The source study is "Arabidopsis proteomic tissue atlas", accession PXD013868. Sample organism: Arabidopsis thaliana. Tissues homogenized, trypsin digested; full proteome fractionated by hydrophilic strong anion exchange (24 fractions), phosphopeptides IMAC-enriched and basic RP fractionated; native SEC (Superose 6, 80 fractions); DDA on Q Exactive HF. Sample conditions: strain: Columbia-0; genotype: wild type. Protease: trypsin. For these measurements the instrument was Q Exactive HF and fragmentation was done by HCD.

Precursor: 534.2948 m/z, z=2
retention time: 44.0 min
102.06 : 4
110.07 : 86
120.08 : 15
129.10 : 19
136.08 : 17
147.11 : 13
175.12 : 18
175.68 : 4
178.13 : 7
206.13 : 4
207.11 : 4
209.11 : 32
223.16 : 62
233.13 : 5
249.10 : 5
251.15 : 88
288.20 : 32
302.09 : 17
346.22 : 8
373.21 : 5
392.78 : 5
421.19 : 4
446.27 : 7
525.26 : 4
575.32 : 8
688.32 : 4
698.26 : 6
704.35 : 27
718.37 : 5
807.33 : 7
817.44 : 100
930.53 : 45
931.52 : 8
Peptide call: HLIEEAISR
Est. probability: 0.99
Calculated monoisotopic mass: 1066.5771 Da
Precursor mass error: -1.9 ppm
Intensity explained: 67%
Protein's organism: Arabidopsis thaliana
Precursor neutral mass: 1066.575 Da
Order taken from the database: A6-S8
Fragment assignments: 817.44 = y7, 251.15 = b2, 110.07 = immonium H, 223.16 = a2, 930.53 = y8, 704.35 = y6, 175.12 = y1, 346.22 = b3-H2O, 575.32 = y5, 446.27 = y4, 102.06 = immonium E